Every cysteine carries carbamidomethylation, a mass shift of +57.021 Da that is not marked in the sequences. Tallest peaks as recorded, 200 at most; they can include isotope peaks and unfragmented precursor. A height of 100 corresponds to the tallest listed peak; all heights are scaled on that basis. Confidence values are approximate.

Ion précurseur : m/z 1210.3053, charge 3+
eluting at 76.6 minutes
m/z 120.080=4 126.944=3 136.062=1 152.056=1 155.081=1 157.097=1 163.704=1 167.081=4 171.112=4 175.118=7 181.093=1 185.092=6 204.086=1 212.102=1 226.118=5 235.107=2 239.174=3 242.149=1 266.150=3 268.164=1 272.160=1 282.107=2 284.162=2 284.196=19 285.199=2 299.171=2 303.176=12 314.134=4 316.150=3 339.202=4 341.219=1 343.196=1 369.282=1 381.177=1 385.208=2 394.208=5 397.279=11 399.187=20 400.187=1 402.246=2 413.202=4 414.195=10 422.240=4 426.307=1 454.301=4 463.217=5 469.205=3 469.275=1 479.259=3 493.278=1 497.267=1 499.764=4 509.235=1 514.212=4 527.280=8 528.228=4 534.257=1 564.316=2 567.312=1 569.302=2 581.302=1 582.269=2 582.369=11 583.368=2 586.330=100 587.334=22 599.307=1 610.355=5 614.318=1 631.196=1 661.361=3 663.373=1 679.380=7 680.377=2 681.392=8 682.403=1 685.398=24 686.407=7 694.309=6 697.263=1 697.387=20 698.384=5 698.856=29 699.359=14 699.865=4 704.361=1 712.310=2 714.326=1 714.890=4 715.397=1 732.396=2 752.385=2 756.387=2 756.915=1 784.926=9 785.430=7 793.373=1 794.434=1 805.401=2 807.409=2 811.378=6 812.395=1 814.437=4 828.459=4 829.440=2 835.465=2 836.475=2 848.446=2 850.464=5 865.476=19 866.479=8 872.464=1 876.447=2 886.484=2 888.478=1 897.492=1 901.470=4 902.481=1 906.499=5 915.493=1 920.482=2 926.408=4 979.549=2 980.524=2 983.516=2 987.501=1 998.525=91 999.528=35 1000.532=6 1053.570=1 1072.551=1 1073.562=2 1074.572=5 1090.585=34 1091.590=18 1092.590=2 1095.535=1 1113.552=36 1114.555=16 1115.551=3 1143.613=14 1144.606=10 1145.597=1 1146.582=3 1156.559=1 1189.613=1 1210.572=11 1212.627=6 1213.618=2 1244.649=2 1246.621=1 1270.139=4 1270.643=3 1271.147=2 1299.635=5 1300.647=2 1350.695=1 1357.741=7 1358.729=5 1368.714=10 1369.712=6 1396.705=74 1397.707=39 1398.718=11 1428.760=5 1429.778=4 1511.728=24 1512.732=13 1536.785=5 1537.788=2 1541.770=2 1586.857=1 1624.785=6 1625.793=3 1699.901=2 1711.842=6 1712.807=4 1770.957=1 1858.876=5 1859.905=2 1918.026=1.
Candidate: AVILGQDPAPQPGLATGLAFSLDPSVDPSEVPSVQR (high, 99%)
Backbone bonds with an ion: 27 of 35; Precursor neutral mass: 3627.894 Da; Order not shown by the fragments: A1-V2, Q6-D7, P10-Q11, P12-G13, T16-G17, L18-A19, S21-L22, P32-S33
Peak identities:
175.118,y1
303.176,y2
402.246,y3
586.330,y5
685.398,y6
343.196,y6++
814.437,y7
901.470,y8
998.525,y9
499.764,y9++
1113.552,y10
1212.627,y11
1299.635,y12
1396.705,y13
698.856,y13++
1511.728,y14
1711.842,y16
1270.139,y25++
171.112,b2
284.196,b3
397.279,b4
454.301,b5
697.387,b7
794.434,b8
865.476,b9
1090.585,b11
1244.649,b13
1357.741,b14
1428.760,b15
1586.857,b17
1770.957,b19
1918.026,b20
569.302,y5-NH3
980.524,y9-H2O
1095.535,y10-H2O
679.380,b7-H2O
848.446,b9-NH3
1073.562,b11-NH3
369.282,a4
426.307,a5
155.081,internal-PG
157.097,internal-PS-CO
167.081,internal-PS-H2O
185.092,internal-PS
226.118,internal-PQ
235.107,internal-FS
242.149,internal-GLA
266.150,internal-PAP
268.164,internal-PGL
272.160,internal-TGL
284.162,internal-PSV
299.171,internal-LGQ
314.134,internal-PSE
316.150,internal-SLD
339.202,internal-PGLA
381.177,internal-DPAP
394.208,internal-PAPQ
399.187,internal-DPSV
413.202,internal-SLDP
414.195,internal-LGQD
463.217,internal-FSLD
493.278,internal-PQPGL
497.267,internal-PGLATG
564.316,internal-PQPGLA
120.080,Imm-F
285.199,b3 M+1
400.187,internal-DPSV M+1
587.334,y5 M+1
680.377,b7-H2O M+1
686.407,y6 M+1
698.384,b7 M+1
699.359,y13++ M+1
699.865,y13++ M+2
866.479,b9 M+1
902.481,y8 M+1
999.528,y9 M+1
1000.532,y9 M+2
1091.590,b11 M+1
1092.590,b11 M+2
1114.555,y10 M+1
1115.551,y10 M+2
1270.643,y25++ M+1
1271.147,y25++ M+2
1300.647,y12 M+1
1397.707,y13 M+1
1398.718,y13 M+2
1512.732,y14 M+1

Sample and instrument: Proteins were digested with trypsin. Fragmentation type: HCD.